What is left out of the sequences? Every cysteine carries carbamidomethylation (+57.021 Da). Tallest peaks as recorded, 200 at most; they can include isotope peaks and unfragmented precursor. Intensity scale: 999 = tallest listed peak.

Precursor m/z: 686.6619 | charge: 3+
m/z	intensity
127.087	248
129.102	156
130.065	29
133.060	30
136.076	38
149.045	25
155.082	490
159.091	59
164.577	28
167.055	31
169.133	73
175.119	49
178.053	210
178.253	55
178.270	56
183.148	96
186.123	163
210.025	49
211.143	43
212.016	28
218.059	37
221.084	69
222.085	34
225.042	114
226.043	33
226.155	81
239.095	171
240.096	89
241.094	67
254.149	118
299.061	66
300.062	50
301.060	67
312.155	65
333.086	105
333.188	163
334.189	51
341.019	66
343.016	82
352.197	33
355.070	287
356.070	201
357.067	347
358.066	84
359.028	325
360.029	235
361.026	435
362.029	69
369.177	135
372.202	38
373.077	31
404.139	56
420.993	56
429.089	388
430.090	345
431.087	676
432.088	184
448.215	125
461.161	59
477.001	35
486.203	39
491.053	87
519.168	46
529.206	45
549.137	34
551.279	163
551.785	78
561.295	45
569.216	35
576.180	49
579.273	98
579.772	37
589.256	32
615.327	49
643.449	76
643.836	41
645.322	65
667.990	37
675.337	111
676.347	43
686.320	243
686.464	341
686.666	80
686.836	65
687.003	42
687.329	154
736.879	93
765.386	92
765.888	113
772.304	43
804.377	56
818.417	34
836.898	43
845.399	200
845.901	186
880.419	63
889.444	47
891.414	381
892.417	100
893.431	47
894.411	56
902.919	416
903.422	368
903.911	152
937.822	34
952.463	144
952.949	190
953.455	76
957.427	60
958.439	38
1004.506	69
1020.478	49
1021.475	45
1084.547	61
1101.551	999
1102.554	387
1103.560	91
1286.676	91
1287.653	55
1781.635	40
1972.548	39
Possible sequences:
  GPVDCGWGKPISENLDSAR (very high, 99%)
Elemental formula: C87H136N26O30S | Calculated mass: 2056.9636 Da | Cleavages seen: 16 of 18 | Organism: Mus musculus | Observed mass: 2056.964 Da
Ion assignments:
127.087 a2
155.082 b2
159.091 Imm-W
175.119 y1
183.148 int PI-CO
186.123 int GK
211.143 int PI
218.059 int CG
226.155 a3
254.149 b3
312.155 int PVD
333.086 int DCG
333.188 y3
334.189 y3 iso1
369.177 b4
372.202 int WGK
404.139 int CGW
448.215 y4
461.161 int CGWG
519.168 int DCGW
529.206 b5
551.279 y10++
551.785 y10++ iso1
561.295 y5
615.327 y11++
643.836 y12++
675.337 y6
686.666 prec+++
687.003 prec+++ iso1
736.879 y13++
765.386 y14++
765.888 y14++ iso1
772.304 b7
804.377 y7
836.898 y15-NH3++
845.399 y15++
845.901 y15++ iso1
891.414 y8
892.417 y8 iso1
894.411 y16-NH3++
902.919 y16++
903.422 y16++ iso1
952.463 y17++
957.427 b9
1004.506 y9
1101.551 y10
1102.554 y10 iso1
1103.560 y10 iso2
1286.676 y12

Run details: Derived from Mus musculus. Conditions of this sample: material: testis; time: adult; extract: 80S ribosome (monosome) proteins. enzyme=trypsin. Run on Orbitrap Fusion Lumos, fragmented with HCD.